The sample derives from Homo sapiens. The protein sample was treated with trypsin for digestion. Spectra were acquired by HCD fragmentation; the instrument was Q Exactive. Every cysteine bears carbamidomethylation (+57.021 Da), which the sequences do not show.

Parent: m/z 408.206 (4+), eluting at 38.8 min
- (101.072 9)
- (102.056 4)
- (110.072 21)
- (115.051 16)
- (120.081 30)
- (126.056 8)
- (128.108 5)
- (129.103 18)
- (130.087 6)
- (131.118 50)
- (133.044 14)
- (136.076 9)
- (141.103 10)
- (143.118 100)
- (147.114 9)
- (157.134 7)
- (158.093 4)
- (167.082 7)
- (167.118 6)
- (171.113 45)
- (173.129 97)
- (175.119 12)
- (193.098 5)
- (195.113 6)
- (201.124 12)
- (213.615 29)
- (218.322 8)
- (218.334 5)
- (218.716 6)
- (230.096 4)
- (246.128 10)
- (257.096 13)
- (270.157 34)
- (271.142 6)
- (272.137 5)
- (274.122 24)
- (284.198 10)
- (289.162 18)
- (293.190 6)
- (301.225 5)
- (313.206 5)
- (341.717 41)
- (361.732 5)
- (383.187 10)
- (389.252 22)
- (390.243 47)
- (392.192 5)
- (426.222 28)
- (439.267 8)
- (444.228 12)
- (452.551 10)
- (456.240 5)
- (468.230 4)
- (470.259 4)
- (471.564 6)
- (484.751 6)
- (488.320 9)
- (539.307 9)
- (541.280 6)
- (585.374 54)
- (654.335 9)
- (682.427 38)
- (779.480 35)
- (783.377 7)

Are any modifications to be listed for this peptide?
Yes, namely a diglycine remnant of ubiquitin on K6.

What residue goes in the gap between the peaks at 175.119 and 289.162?
Difference 114.043, in line with asparagine (N) (residue mass 114.043).

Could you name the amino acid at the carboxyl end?
That is arginine (R).

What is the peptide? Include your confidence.
SLQEFK(gg)EDIHNR (0.99)

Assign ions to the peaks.
a(2) at 173.129 | y(4)++ at 270.157 | F immonium at 120.081 | y(3)++ at 213.615 | y(3) at 426.222 | H immonium at 110.072 | y(2) at 289.162 | b(2) at 201.124 | y(1) at 175.119 | y(6)-H2O++ at 383.187 | Q immonium at 101.072 | y(4) at 539.307 | y(5) at 654.335 | y(6) at 783.377 | y(2)-NH3 at 272.137 | y(6)++ at 392.192 | E immonium at 102.056 | y(1)-NH3 at 158.093

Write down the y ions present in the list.
y1, y2, y3, y4, y5 and y6.

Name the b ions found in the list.
b2.

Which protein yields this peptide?
Transcription elongation factor A protein-like 9 (TCEAL9, Q9UHQ7), residues 52 to 63.

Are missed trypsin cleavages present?
None present.